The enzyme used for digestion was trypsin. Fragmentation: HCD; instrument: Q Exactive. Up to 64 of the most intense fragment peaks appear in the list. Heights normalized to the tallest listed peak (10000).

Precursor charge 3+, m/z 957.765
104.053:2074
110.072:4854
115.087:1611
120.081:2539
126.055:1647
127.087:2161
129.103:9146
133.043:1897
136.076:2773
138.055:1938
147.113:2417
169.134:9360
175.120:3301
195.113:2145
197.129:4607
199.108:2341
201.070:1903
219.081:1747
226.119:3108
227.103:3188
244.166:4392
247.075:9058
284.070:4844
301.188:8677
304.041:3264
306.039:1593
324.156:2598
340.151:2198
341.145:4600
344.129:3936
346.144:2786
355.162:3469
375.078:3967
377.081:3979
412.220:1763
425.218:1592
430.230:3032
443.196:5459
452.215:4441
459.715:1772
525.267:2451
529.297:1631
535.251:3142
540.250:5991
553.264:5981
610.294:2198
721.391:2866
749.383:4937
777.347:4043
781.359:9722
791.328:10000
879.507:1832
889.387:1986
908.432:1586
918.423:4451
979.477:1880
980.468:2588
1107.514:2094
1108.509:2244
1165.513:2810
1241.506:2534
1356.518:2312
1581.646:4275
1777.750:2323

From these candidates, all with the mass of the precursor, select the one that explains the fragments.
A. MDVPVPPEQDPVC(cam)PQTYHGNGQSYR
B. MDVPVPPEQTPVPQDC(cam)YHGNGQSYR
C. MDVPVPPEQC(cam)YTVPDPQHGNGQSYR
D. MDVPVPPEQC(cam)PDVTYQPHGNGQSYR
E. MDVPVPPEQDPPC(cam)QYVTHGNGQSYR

B, peptide MDVPVPPEQTPVPQDC(cam)YHGNGQSYR. Match counts for b and y ions: 12 for A, 17 for B, 11 for C, 11 for D and 12 for E.

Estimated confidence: near certain
What each peak is: 791.328 [y13^2+] | 781.359 [y7] | 247.075 [b2] | 553.264 [y4] | 443.196 [b4] | 110.072 [imm H] | 341.145 [internal-PQD] | 918.423 [y8] | 452.215 [internal-PPEQ] | 1581.646 [y13] | 355.162 [internal-PEQ] | 175.120 [y1] | 1165.513 [y20^2+] | 346.144 [b3] | 136.076 [imm Y] | 324.156 [internal-PPE] | 1241.506 [y10] | 1777.750 [y15] | 1356.518 [y11] | 610.294 [y5] | 104.053 [imm M] | 889.387 [y15^2+] | 133.043 [imm C(cam)] | 459.715 [y8^2+] | 219.081 [a2] | 425.218 [y3]